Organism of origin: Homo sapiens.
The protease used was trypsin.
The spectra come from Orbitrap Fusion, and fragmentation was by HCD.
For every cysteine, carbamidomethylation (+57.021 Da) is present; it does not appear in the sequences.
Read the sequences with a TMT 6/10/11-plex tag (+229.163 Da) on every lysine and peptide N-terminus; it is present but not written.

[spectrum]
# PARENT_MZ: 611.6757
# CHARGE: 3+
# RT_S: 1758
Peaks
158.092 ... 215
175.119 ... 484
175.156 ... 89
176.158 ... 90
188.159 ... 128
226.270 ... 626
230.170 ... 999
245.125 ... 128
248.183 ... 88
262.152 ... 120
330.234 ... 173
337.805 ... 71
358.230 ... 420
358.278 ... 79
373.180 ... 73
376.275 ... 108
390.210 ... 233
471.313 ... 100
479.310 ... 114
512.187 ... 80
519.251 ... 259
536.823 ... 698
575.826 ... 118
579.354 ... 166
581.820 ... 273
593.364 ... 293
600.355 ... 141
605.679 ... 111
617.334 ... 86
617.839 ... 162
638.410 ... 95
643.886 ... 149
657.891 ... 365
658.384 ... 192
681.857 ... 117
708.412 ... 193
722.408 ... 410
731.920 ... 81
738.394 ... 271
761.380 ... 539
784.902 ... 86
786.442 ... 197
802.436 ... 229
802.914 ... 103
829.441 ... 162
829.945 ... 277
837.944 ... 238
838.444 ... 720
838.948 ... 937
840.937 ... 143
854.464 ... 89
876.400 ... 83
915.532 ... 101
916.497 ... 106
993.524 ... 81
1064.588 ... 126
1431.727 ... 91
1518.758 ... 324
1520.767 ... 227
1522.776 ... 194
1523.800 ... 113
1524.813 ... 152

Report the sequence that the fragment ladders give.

The precursor ion (m/z 611.6757, charge 3+) has a neutral mass of 1832.005 Da.

y series | from C-terminus | start H2O + H+ (19.018):
y1 175.119: +156.101 = R
y2 262.152: +87.033 = S
y3 390.210: +128.058 = Q
y4 519.251: +129.041 = E
y6 761.380: +242.129 = possibly E + L/I (order not shown)
y7 876.400: +115.020 = D
Beyond the last y ion, up to the whole peptide (MH+): 956.61 = a gap of unknown composition

Stepping through the b ions from the N-terminus, beginning from a proton (1.007):
b1 358.230: +357.223 = Q with the terminal +229.16
b2 471.313: +113.083 = L/I
b3 600.355: +129.042 = E

Across the two ladders, b 600.355 to the complement of y 876.400: 357.26 = K(+229.16)

What the steps support is QLEKD[gap 242.129]EQSR; they leave the rest open. L stands for leucine or isoleucine, which have the same mass.

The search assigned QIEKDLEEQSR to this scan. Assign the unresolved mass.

LE accounts for the 242.129 gap (calc. 242.127).
Its calculated mass is 1832.005 Da, and the precursor gives 1832.005.

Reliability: secure, 99%
Labelled peaks: whole tag = 230.170, b5(2+) = 536.823, y6 = 761.380, y1 = 175.119, b1 = 358.230, b8(2+) = 722.408, b7(2+) = 657.891, b6(2+) = 593.364, b10(2+) = 829.945, y10(2+) = 738.394, y4 = 519.251, y3 = 390.210, y1-NH3 = 158.092, b9(2+) = 786.442, a1 = 330.234, b3 = 600.355, y2-NH3 = 245.125, y2 = 262.152, y9(2+) = 681.857, b4(2+) = 479.310, parent-H2O(3+) = 605.679, b2 = 471.313, y8(2+) = 617.334, y7 = 876.400, y3-NH3 = 373.180